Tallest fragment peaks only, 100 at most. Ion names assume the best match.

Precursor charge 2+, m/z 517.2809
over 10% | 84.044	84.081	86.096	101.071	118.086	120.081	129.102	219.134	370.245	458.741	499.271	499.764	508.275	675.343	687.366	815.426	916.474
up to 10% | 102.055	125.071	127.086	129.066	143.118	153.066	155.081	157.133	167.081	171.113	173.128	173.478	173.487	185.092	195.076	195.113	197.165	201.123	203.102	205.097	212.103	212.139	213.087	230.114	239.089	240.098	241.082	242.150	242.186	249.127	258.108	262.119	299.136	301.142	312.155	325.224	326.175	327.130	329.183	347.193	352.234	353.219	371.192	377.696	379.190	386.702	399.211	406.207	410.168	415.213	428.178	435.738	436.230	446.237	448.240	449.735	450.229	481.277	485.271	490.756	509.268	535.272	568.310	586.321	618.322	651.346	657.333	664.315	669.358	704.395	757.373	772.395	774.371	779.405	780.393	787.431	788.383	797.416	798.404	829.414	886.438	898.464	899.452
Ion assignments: 84.044 [imm(E-H2O)]; 84.081 [imm(K-NH3)]; 86.096 [imm(L/I)]; 101.071 [imm(Q)]; 102.055 [imm(E)]; 118.086 [y1]; 201.123 [y2-H2O]; 212.103 [int. TQ-H2O]; 219.134 [y2]; 230.114 [int. TQ]; 240.098 [int. QE-H2O]; 242.150 [int. LQ]; 242.186 [b2]; 258.108 [int. QE]; 329.183 [y3-H2O]; 347.193 [y3]; 352.234 [b3-H2O]; 353.219 [b3-NH3]; 370.245 [b3]; 371.192 [int. LQE]; 399.211 [b7-H2O^2+]; 448.240 [y4]; 449.735 [b8-H2O^2+]; 450.229 [b8-NH3^2+]; 458.741 [b8^2+]; 481.277 [b4-H2O]; 508.275 [prec-H2O^2+]; 535.272 [y5]; 568.310 [b5-H2O]; 586.321 [b5]; 664.315 [y6]; 669.358 [b6-H2O]; 687.366 [b6]; 787.431 [a7]; 797.416 [b7-H2O]; 798.404 [b7-NH3]; 815.426 [b7]; 898.464 [b8-H2O]; 899.452 [b8-NH3]; 916.474 [b8]
Peptide call: KLQESTQTV (prob. 99%)
Chemical formula: C43H76N12O17 | Calculated monoisotopic mass: 1032.5451 Da | Backbone bonds with an ion: 7 of 8 | Observed mass: 1032.547 Da

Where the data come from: Sample origin: Homo sapiens. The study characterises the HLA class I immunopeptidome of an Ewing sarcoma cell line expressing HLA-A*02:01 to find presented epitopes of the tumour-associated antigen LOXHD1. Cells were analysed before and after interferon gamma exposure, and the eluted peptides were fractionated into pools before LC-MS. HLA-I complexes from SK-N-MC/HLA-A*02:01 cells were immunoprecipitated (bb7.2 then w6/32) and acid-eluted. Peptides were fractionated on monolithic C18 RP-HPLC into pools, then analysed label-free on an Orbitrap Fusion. Conditions of this sample: run type: fraction series; strain: SK-N-MC expressing HLA-A*02:01; material: cells; health: Ewing sarcoma; treatment: interferon gamma; dose: 100 IU/mL; time: 24 h; extract: HLA class I peptides (bb7.2 immunoprecipitation); fraction: 9. No digest: the peptides were measured without adding a protease. Precursors were fragmented using HCD; instrument: Orbitrap Fusion.